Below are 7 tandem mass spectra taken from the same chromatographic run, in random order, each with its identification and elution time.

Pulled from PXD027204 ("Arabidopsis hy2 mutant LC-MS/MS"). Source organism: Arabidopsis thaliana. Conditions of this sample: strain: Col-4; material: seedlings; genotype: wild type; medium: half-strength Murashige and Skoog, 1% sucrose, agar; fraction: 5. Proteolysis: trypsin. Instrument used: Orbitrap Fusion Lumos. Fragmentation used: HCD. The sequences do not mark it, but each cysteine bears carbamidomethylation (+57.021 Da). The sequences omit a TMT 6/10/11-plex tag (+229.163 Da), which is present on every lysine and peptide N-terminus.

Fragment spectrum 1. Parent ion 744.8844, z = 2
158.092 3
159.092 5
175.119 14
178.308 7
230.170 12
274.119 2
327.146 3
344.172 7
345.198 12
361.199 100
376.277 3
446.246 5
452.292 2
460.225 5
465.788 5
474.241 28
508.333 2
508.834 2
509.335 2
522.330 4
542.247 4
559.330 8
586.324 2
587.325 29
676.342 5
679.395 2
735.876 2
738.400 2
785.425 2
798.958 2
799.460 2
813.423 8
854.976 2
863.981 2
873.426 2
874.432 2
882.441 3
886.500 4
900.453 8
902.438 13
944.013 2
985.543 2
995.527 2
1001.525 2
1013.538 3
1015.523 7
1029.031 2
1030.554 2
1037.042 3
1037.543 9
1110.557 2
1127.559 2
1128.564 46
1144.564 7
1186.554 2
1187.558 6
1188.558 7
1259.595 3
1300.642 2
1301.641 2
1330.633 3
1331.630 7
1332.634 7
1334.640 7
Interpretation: DELPESIDWR
Posterior probability: 0.99
Ions assigned: y1 175.119, y2 361.199, y5 676.342, y7 902.438, y8 1015.523, y9 1144.564, b1 345.198, b2 474.241, b3 587.325, b5 813.423, b6 900.453, b7 1013.538, b8 1128.564, y1-NH3 158.092, y2-NH3 344.172, b6-H2O 882.441, b7-H2O 995.527, b8-H2O 1110.557, a2 446.246, a3 559.330, a5 785.425, a7 985.543, parent-H2O 2+ 735.876, PESID internal 542.247, W immonium 159.092, tag ion 230.170
tR = 75.3 min

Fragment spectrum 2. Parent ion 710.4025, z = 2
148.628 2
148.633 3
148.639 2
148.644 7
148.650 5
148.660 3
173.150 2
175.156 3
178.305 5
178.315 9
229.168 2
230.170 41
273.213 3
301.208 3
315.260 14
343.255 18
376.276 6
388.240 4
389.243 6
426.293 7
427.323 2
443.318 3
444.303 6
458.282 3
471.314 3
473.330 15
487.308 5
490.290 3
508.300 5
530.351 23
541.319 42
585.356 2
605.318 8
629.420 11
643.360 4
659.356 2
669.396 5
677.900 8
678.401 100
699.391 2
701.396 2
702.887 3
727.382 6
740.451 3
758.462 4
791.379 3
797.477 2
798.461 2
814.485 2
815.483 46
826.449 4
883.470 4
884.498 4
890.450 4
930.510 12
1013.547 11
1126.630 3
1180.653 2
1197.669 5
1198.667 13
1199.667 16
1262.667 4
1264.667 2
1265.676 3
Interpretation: LM[+15.9949]N[+0.9840]GEVGPK
Posterior probability: 0.99
Ions assigned: y1 376.276, y2 473.330, y3 530.351, y4 629.420, y5 758.462, y6 815.483, y7 930.510, b1 343.255, b2 490.290, b3 605.318, b5 791.379, b6 890.450, y5-H2O 740.451, y6-H2O 797.477, y6-NH3 798.461, y8-CH4SO 1013.547, b2-CH4SO 426.293, b3-CH4SO 541.319, b5-CH4SO 727.382, b6-CH4SO 826.449, b7-CH4SO 883.470, a1 315.260, parent-CH4SO 2+ 678.401, parent-H2O 2+ 701.396, tag ion 230.170
tR = 38.5 min

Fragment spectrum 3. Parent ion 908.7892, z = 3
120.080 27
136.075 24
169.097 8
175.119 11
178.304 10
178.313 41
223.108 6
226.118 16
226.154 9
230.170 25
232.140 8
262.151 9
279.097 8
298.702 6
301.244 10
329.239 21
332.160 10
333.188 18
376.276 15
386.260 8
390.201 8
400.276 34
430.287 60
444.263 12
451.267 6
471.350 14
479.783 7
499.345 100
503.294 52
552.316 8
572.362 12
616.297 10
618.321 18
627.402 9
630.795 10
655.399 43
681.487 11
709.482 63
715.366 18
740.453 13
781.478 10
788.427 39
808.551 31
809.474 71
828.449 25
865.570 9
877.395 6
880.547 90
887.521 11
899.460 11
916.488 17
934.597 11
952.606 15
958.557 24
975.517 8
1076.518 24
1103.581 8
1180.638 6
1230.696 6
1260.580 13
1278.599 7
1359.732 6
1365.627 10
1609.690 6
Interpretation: GLVPLVGSYDESW[+15.9949]CQGLDGLASR
Posterior probability: 0.90
Ions assigned: y1 175.119, y2 262.151, y3 333.188, y5 503.294, y6 618.321, y8 788.427, y9 916.488, y10 1076.518, y11 1278.599, y12 1365.627, y14 1609.690, b2 400.276, b3 499.345, b5 709.482, b6 808.551, b7 865.570, b8 952.606, b10 1230.696, b11 1359.732, y9-NH3 899.460, y11-H2O 1260.580, y11-H2O 2+ 630.795, b8-H2O 934.597, a3 471.350, a5 681.487, YD internal 279.097, Y immonium 136.075, tag ion 230.170
tR = 99.2 min

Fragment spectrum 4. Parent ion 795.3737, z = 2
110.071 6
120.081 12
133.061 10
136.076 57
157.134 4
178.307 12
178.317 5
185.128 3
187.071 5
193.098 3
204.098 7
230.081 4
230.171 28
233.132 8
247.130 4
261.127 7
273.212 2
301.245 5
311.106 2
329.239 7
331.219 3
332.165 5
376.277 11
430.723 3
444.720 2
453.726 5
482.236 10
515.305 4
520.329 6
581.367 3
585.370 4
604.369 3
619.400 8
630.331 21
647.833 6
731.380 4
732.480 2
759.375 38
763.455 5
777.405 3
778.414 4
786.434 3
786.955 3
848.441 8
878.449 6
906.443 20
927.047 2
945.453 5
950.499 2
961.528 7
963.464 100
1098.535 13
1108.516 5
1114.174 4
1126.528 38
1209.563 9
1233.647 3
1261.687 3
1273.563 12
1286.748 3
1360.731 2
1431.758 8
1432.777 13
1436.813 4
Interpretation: VGEDEFGYM[+15.9949]LAN
Posterior probability: 0.99
Ions assigned: y1 133.061, y2 204.098, b1 329.239, b3 515.305, b4 630.331, b5 759.375, b6 906.443, b7 963.464, b8 1126.528, b9 1273.563, y2-NH3 187.071, b7-H2O 945.453, b8-H2O 1108.516, b9-CH4SO 1209.563, a1 301.245, a5 731.380, a6 878.449, a8 1098.535, LA-CO internal 157.134, LA internal 185.128, M[+15.9949]L-CO internal 233.132, M[+15.9949]L internal 261.127, YM[+15.9949] internal 311.106, M[+15.9949]LA internal 332.165, F immonium 120.081, Y immonium 136.076, tag ion 230.171
tR = 76.7 min

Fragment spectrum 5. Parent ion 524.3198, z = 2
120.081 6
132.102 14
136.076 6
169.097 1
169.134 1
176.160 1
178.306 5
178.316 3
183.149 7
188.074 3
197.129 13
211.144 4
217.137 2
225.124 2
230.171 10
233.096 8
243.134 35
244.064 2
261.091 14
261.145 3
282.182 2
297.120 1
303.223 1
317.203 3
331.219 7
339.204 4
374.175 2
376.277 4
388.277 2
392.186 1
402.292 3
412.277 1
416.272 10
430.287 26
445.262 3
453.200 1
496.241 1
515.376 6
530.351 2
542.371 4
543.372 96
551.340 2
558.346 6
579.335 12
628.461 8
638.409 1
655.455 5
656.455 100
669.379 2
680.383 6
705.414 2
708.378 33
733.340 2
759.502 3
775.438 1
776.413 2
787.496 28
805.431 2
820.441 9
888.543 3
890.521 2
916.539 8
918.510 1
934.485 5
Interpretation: TVLIMEL
Posterior probability: 0.99
Ions assigned: y1 132.102, y2 261.145, y3 392.186, b1 331.219, b2 430.287, b3 543.372, b4 656.455, b5 787.496, b6 916.539, y2-H2O 243.134, y3-H2O 374.175, b2-H2O 412.277, a1 303.223, a2 402.292, a3 515.376, a4 628.461, a5 759.502, a6 888.543, ME-CO internal 233.096, ME internal 261.091, tag ion 230.171
tR = 100.2 min

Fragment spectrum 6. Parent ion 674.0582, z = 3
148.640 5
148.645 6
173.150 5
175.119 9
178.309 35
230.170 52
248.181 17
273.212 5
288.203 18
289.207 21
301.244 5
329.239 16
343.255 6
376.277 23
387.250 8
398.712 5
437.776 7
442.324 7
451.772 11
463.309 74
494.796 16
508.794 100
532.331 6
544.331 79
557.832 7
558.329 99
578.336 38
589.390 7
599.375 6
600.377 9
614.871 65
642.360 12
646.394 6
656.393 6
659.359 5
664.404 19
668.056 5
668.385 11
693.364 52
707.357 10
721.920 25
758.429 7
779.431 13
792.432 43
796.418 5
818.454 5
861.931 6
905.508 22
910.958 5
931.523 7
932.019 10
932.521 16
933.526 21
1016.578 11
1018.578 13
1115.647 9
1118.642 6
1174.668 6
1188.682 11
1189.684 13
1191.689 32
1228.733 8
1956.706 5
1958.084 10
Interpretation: KGEENVIVDN[+0.9840]SK
Posterior probability: 0.99
Ions assigned: y1 376.277, y2 463.309, y3 578.336, y4 693.364, y5 792.432, y6 905.508, b3 2+ 387.250, b4 2+ 451.772, b5 1016.578, b5 2+ 508.794, b6 1115.647, b6 2+ 558.329, b7 1228.733, b7 2+ 614.871, b8 2+ 664.404, b9 2+ 721.920, b10 2+ 779.431, parent-H2O 3+ 668.056, parent-NH3 3+ 668.385, tag ion 230.170
tR = 42.2 min

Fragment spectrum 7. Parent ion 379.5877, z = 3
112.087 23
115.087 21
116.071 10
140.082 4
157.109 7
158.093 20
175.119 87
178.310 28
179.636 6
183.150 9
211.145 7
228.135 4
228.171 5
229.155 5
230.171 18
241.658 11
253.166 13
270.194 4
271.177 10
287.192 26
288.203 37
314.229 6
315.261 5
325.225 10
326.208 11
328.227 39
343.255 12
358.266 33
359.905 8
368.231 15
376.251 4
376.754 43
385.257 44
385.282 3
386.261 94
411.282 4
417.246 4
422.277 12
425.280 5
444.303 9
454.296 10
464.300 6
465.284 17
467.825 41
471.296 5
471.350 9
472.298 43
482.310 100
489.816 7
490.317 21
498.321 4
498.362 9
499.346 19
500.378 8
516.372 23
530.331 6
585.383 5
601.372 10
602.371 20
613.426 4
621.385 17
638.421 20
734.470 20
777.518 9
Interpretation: GVIRPPLR
Posterior probability: 0.99
Ions assigned: y1 175.119, y2 288.203, y3 385.257, y4 482.310, y4 2+ 241.658, y6 2+ 376.251, b1 287.192, b2 386.261, b3 499.346, b4 2+ 328.227, b5 2+ 376.754, b6 2+ 425.280, y1-H2O 157.109, y1-NH3 158.093, y2-H2O 270.194, y2-NH3 271.177, y3-NH3 368.231, y4-H2O 464.300, y4-NH3 465.284, y5-NH3 621.385, y6-NH3 734.470, a2 358.266, a3 471.350, PL-CO internal 183.150, PL internal 211.145, R-NH3 immonium 112.087, tag ion 230.171
tR = 31.6 min